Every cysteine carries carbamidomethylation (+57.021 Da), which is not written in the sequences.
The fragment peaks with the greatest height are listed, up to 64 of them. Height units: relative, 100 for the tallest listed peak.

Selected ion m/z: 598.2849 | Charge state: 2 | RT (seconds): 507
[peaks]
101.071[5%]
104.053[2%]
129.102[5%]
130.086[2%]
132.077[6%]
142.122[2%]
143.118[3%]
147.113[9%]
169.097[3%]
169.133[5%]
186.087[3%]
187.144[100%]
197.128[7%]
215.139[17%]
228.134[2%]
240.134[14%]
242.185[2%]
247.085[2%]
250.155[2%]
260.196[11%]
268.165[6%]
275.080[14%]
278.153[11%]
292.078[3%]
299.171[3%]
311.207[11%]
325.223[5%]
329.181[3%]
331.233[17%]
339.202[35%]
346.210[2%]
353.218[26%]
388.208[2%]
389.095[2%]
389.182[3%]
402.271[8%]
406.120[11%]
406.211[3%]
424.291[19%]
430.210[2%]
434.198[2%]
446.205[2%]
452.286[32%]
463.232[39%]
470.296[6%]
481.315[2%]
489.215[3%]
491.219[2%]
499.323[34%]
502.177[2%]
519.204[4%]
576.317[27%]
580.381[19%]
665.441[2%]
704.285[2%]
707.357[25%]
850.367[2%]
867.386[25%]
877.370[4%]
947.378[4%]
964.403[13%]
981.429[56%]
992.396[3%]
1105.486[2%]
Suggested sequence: TLNCMIGQMK 99%
Precursor error: -0.6 ppm; Explained intensity: 58%; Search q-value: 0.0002; Order not fixed by the main ion series: T1-L2
What each peak is: y1 = 147.11; y2 = 278.15; y3 = 406.21; y4 = 463.23; y5 = 576.32; y6 = 707.36; y7 = 867.39; y7++ = 434.20; y8 = 981.43; y8++ = 491.22; b2 = 215.14; b3 = 329.18; b4 = 489.22; y1-H2O = 129.10; y1-NH3 = 130.09; y3-NH3 = 389.18; y4-NH3 = 446.21; y7-NH3 = 850.37; y8-NH3 = 964.40; b2-H2O = 197.13; a2 = 187.14; int. GQ = 186.09; int. LN = 228.13; int. NC-CO = 247.09; int. NC = 275.08; int. CM = 292.08; int. IGQ = 299.17; int. NCM = 406.12; int. MIGQ = 430.21; int. LNCM = 519.20; immonium Q = 101.07; immonium M = 104.05

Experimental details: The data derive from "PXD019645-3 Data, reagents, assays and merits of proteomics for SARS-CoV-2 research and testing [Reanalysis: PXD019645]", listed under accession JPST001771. Sample conditions: material: cells. The protein sample was treated with trypsin for digestion. MS instrument: Orbitrap Fusion Lumos.